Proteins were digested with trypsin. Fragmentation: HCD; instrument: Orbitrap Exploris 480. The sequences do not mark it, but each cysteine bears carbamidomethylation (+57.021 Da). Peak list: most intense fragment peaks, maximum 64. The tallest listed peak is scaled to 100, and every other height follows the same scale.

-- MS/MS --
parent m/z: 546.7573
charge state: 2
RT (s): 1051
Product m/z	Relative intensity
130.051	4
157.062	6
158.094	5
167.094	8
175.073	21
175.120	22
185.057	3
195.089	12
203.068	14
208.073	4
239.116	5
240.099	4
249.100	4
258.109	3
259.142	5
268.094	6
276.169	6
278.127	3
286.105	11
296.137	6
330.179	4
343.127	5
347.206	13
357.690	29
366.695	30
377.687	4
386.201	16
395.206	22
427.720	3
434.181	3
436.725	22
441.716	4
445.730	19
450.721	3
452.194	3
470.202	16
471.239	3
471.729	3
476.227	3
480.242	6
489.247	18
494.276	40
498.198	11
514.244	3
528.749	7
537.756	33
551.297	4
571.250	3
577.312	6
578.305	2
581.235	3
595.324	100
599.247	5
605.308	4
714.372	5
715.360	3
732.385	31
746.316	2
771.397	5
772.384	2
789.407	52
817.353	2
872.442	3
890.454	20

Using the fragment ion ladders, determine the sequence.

Precursor neutral mass is 1091.500 Da (m/z 546.7573, charge state 2+).

y-ion series, C-terminus onward, starting at 19.018 (water plus a proton):
y1 175.120: +156.102 = R
y2 276.169: +101.049 = T
y3 347.206: +71.037 = A
y4 494.276: +147.070 = F
y5 595.324: +101.048 = T
y6 732.385: +137.061 = H
y7 789.407: +57.022 = G
y8 890.454: +101.047 = T
From the end of the y ladder to the whole peptide (MH+): 202.05 = a mass that would fit D + S

b series from the N-terminal end, starting value H+ (1.007):
b2 203.068: +202.061 = a mass that would fit A + M, or D + S
b ion 498.198: +295.130 = a gap that this step does not resolve
b ion 599.247: +101.049 = T
b ion 746.316: +147.069 = F
b ion 817.353: +71.037 = A
From: last b ion; to: whole peptide (MH+ - H2O); difference: 257.14 = a mass that would fit E + K, or R + T

Together the steps give <gap 202.061>TGHTFATR, with each open stretch written as its mass.

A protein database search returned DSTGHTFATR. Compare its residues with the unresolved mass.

DS accounts for the 202.061 gap (calc. 202.059).
The whole peptide comes to 1091.500 Da, against 1091.500 measured.

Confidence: 99%
Fragment ions: 175.12: y1 | 276.17: y2 | 347.21: y3 | 494.28: y4 | 595.32: y5 | 732.39: y6 | 366.70: y6^2+ | 789.41: y7 | 395.21: y7^2+ | 890.45: y8 | 445.73: y8^2+ | 489.25: y9^2+ | 203.07: b2 | 498.20: b5 | 599.25: b6 | 746.32: b7 | 817.35: b8 | 158.09: y1-NH3 | 259.14: y2-NH3 | 330.18: y3-NH3 | 577.31: y5-H2O | 714.37: y6-H2O | 715.36: y6-NH3 | 357.69: y6-H2O^2+ | 771.40: y7-H2O | 772.38: y7-NH3 | 386.20: y7-H2O^2+ | 872.44: y8-H2O | 436.73: y8-H2O^2+ | 480.24: y9-H2O^2+ | 185.06: b2-H2O | 286.11: b3-H2O | 343.13: b4-H2O | 581.24: b6-H2O | 175.07: a2 | 470.20: a5 | 571.25: a6 | 537.76: precursor-H2O^2+ | 167.09: internal-GH-CO | 195.09: internal-GH | 239.12: internal-HT | 278.13: internal-TGH-H2O | 296.14: internal-TGH